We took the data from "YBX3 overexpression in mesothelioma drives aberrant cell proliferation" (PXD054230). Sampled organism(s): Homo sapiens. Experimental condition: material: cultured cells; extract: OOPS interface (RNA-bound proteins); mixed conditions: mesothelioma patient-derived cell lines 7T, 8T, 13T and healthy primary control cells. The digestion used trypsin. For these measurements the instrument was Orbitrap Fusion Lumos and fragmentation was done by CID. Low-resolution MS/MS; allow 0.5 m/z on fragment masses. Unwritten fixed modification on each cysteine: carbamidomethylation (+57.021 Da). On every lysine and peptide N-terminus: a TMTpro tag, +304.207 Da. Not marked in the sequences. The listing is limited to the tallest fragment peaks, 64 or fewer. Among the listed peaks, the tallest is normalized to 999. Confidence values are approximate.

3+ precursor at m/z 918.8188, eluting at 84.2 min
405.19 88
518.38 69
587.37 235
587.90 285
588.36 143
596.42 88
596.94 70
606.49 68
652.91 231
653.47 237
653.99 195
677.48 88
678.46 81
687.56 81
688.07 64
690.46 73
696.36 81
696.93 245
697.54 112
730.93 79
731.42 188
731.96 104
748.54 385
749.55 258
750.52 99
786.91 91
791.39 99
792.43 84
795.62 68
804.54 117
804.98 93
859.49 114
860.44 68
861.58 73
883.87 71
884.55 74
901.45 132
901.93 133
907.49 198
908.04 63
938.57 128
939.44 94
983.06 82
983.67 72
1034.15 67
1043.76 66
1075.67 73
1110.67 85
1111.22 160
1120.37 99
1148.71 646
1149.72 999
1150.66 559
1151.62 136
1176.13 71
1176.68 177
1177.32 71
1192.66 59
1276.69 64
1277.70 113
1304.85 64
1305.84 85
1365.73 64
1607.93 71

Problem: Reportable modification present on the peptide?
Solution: No, none to report.

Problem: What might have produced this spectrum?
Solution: STIAAPTSSALSSQPIFTTAIDDR
Probability: 99%
Other possibilities: n/a

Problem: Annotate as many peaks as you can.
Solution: 405.19: y3; 518.38: y4; 596.42: b10++; 606.49: b3; 677.48: b4; 687.56: b12-H2O++; 690.46: y6; 696.36: b12++; 730.93: b13-H2O++; 748.54: b5; 791.39: y7; 861.58: y16++; 938.57: y8; 939.44: y8 isotope; 1148.71: y10; 1276.69: y11; 1304.85: b11

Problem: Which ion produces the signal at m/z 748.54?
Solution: Peak at m/z 748.54, assigned b5: the first 5 residues (STIAA), charge 1+.

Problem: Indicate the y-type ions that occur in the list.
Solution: y3, y4, y6, y7, y8, y10, y11 and y16.